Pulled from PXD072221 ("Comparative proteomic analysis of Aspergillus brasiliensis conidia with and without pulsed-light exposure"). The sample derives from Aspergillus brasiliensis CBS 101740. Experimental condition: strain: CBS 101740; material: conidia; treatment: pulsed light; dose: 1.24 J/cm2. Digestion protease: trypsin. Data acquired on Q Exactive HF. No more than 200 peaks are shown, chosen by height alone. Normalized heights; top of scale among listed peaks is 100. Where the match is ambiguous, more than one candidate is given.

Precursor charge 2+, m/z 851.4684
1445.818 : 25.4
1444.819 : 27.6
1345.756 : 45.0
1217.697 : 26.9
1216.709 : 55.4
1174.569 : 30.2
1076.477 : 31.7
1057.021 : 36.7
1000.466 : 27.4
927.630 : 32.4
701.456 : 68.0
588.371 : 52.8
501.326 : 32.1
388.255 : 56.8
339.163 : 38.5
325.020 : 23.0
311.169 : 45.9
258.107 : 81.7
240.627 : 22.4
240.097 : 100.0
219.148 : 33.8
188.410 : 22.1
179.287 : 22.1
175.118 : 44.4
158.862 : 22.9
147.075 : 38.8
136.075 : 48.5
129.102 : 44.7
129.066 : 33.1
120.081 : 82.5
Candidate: EQVESSDLILSIGAIK
Estimated probability: 0.90
Chemical formula: C74H128N18O27
Calculated monoisotopic mass: 1700.9196 Da
Mass error: +1.5 ppm
Intensity explained: 53%
Bonds covered: 7 of 15
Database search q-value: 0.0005
Source protein: Pyruvate decarboxylase (ASPBRDRAFT_116396, A0A1L9UWP5)
Protein positions: 283-298
Species: Aspergillus brasiliensis
Residues whose order the peaks leave open: E1-Q2, S5-D7, S11-I12, G13-K16
Assigned peaks: b2-H2O (240.097), b2 (258.107), y7 (701.456), y4 (388.255), y12 (1216.709), y6 (588.371), y13 (1345.756), y1-H2O (129.102), b3-H2O (339.163), int GA (129.066), y9 (927.630), y14 (1444.819), y14 13C (1445.818)